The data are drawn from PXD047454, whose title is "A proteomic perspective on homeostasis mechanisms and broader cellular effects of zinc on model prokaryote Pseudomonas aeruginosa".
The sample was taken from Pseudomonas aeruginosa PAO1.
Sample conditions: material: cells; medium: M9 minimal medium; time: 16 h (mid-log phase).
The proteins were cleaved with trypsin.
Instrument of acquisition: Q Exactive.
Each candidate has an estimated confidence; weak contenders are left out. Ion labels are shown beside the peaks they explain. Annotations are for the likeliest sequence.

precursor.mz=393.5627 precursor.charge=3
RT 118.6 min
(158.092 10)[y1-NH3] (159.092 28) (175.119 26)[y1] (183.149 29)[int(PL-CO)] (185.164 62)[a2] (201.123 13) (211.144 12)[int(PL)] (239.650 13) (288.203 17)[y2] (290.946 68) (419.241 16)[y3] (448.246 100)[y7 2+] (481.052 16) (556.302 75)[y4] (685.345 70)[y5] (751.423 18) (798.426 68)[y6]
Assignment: IVAPLEHMLR
Reliability: 99%
PTMs: none | Formula: C53H91N15O13S | Precursor mass error: +1.8 ppm | Bond coverage: 7 of 9 | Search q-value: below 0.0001 | Protein's organism: Pseudomonas aeruginosa | Order taken from the database: I1-A3